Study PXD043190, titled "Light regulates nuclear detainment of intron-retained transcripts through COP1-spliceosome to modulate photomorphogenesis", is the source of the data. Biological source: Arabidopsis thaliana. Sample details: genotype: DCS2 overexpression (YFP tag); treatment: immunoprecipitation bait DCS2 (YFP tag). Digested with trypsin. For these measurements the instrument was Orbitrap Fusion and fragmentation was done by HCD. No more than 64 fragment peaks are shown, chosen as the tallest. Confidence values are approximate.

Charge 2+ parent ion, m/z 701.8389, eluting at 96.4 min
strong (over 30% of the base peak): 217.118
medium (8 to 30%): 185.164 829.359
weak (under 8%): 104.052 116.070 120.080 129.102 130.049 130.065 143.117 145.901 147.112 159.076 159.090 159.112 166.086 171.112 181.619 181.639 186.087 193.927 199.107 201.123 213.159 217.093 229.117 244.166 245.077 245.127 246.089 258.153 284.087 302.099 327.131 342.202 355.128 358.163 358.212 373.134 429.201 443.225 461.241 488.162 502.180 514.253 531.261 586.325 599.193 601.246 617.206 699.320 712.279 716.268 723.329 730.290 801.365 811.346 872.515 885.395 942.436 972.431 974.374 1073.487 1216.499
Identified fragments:
120.08	imm(F)
185.16	a2
199.11	y2-H2O
201.12	internal VE-CO
213.16	b2
217.12	y2
229.12	internal VE
245.08	internal ED
245.13	internal PF
284.09	internal EGD-H2O
302.10	internal EGD
342.20	b3
358.16	internal EDL
358.21	internal LPF
373.13	internal EGDA
429.20	internal AEDL
443.23	y4-H2O
461.24	y4
514.25	b5
801.37	a8
811.35	b8-H2O
829.36	b8
942.44	b9
Putative peptide: IVEGDAEDLPFPT (prob. 0.99)
Modified residues: none | Formula: C63H95N13O23 | Calculated monoisotopic mass: 1401.6664 Da | Mass error: -2.2 ppm | Intensity explained: 64% | Residues the ladder does not order: I1-V2, G4-D5, A6-D8, P10-F11, P12-T13